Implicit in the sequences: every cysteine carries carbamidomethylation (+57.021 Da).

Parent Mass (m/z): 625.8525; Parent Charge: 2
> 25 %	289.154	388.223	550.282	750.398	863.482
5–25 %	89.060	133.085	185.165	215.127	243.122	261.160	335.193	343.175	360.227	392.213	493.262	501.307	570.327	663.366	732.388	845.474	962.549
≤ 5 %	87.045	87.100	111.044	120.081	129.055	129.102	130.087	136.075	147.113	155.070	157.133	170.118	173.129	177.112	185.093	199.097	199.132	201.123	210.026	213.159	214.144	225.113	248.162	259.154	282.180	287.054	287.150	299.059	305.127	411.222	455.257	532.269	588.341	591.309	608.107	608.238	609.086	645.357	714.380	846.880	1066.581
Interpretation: (+27.99)-FLVISIGTGSTK
Confidence: 0.90
PTMs: formylation on the N-terminus; Theoretical neutral mass: 1249.6918 Da; Precursor error: -1.1 ppm; Intensity explained: 83%; Backbone bonds with an ion: 10 of 11; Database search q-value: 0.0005; Precursor neutral mass: 1249.690 Da
What each peak is: {"289.154": "b2", "863.482": "y9", "750.398": "y8", "388.223": "b3", "550.282": "y6", "663.366": "y7", "360.227": "a3", "962.549": "y10", "493.262": "y5", "185.165": "internal LV-CO", "392.213": "y4", "261.160": "a2", "501.307": "b4", "570.327": "b5-H2O", "335.193": "y3", "732.388": "y8-H2O", "845.474": "y9-H2O", "120.081": "Imm-F", "248.162": "y2", "213.159": "internal LV", "147.113": "y1", "201.123": "internal IS", "532.269": "y6-H2O", "173.129": "internal IS-CO", "129.102": "y1-H2O", "588.341": "b5", "130.087": "y1-NH3", "645.357": "y7-H2O"}

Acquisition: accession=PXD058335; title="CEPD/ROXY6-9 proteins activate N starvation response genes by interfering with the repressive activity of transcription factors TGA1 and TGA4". Origin (species): Arabidopsis thaliana. Sample conditions: strain: Col-0; material: root; treatment: biotin 150 µM, 1 h; extract: streptavidin pull-down of biotinylated proteins. The protease used was trypsin. These spectra were measured on Q Exactive HF. Where isotope peaks gave a fragment's charge, it was converted to its singly charged m/z.